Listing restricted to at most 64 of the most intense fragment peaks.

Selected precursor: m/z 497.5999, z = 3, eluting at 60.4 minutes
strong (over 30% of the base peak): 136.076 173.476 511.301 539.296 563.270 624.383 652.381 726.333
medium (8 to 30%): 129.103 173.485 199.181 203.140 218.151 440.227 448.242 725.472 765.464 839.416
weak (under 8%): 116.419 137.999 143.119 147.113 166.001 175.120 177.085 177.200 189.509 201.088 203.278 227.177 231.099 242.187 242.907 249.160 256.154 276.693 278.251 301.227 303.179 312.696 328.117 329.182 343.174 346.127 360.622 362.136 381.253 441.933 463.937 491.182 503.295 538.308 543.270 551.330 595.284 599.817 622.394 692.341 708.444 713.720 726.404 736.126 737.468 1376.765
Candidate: GREPVLIYDTEAK
Estimated probability: 0.99
Close rivals: none found
Molecular formula: C66H107N17O22
Mass error: +0.1 ppm
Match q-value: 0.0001
Species: Nitratidesulfovibrio vulgaris
Neutral mass: 1489.778 Da
Interpreted peaks: [(652.38, "b6"), (539.30, "b5"), (726.33, "y6"), (136.08, "Imm-Y"), (624.38, "a6"), (511.30, "a5"), (563.27, "y5"), (218.15, "y2"), (839.42, "y7"), (448.24, "y4"), (199.18, "LI-28 internal"), (765.46, "b7"), (129.10, "y1-18"), (440.23, "b4"), (737.47, "a7"), (147.11, "y1"), (329.18, "y3-18"), (343.17, "b3"), (328.12, "DTE-18 internal"), (231.10, "TE internal"), (227.18, "LI internal"), (201.09, "EA internal"), (346.13, "DTE internal")]

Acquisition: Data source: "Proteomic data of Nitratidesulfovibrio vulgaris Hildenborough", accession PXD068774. Sample: Nitratidesulfovibrio vulgaris str. Hildenborough. Peptides were produced with trypsin as the protease. Instrument: Orbitrap Fusion, HCD.